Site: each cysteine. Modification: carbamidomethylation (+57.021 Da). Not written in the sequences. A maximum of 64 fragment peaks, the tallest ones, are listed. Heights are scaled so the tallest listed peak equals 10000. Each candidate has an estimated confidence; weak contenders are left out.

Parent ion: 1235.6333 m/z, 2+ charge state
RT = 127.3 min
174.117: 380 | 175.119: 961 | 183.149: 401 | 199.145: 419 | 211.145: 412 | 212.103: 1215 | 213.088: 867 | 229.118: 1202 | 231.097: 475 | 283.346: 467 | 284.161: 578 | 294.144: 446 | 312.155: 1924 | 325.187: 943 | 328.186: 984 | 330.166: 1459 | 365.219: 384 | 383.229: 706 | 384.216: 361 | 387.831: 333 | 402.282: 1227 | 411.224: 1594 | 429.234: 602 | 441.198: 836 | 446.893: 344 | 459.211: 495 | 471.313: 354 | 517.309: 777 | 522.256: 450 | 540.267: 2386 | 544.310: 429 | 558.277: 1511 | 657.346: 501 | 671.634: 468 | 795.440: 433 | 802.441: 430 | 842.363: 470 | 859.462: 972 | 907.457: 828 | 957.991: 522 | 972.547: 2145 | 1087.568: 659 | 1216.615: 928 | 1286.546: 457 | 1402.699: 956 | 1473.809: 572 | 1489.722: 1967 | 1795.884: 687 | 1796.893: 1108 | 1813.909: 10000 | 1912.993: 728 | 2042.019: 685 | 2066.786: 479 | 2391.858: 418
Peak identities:
- y16, 1813.909
- b5-H2O, 540.267
- y9, 972.547
- y13, 1489.722
- b3-H2O, 312.155
- b4-H2O, 411.224
- b5, 558.277
- b3, 330.166
- y3, 402.282
- internal-PN, 212.103
- internal-VE, 229.118
- y16-NH3, 1796.893
- internal-VVE, 328.186
- y8, 859.462
- y1, 175.119
- y12, 1402.699
- internal-PNI, 325.187
- y11, 1216.615
- b2-H2O, 213.088
- y16^2, 907.457
- y4, 517.309
- y16-H2O, 1795.884
- y18, 2042.019
- y10, 1087.568
- b4, 429.234
- b6, 657.346
- b2, 231.097
- y7, 802.441
- internal-VV, 199.145
Rank 1: ETVVEVPNISWEDIGGLDDVKR 0.90
Elemental formula: C108H172N28O38; Error: +5.4 ppm; Share of listed intensity explained: 77%; Bonds covered: 15 of 21; Source protein: Transitional endoplasmic reticulum ATPase (vcp, A0A8C4HW56); Protein positions: 479-500; Protein's organism: Dicentrarchus labrax; Residues whose order the peaks leave open: E1-T2, P7-I9, G16-D18, V20-K21

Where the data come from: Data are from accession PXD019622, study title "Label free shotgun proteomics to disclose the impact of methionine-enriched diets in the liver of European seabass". Derived from Dicentrarchus labrax. Experimental condition: material: liver; time: 85 days of feeding. Enzymatic digestion was performed using trypsin. Spectrometer: Q Exactive.